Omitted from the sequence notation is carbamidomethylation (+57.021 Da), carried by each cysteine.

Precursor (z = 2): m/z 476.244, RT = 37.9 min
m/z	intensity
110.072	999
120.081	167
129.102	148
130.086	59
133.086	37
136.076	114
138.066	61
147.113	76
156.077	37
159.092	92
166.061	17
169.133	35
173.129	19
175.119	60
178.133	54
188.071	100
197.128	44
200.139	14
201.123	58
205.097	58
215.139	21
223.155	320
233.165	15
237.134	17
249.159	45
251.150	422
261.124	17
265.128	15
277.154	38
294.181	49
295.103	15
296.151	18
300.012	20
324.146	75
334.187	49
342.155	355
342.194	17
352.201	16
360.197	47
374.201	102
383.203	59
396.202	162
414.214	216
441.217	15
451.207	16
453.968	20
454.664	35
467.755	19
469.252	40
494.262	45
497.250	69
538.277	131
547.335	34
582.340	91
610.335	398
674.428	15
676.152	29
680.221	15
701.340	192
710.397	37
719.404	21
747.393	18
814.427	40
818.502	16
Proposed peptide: HLYPVHW [0.99]
PTMs: none
Elemental formula: C48H62N12O9
Intensity explained: 72%
Cleavages seen: 5 of 6
Protein: F-box/LRR-repeat protein 5 (FBXL5, Q9UKA1)
Location: 247-253
Neutral mass: 950.473 Da
Order not fixed by the main ion series: P4-V5
Fragment matches: 205.097 y1 | 342.155 y2 | 538.277 y4 | 701.340 y5 | 814.427 y6 | 251.150 b2 | 414.214 b3 | 610.335 b5 | 747.393 b6 | 374.201 b6²⁺ | 324.146 y2-H2O | 396.202 b3-H2O | 223.155 a2 | 582.340 a5 | 169.133 int PV-CO | 197.128 int PV | 237.134 int VH | 249.159 int LY-CO | 261.124 int YP | 277.154 int LY | 334.187 int PVH | 497.250 int YPVH | 110.072 immonium H | 136.076 immonium Y | 159.092 immonium W

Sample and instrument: The sample under study is from Homo sapiens. Peptides were fragmented with HCD.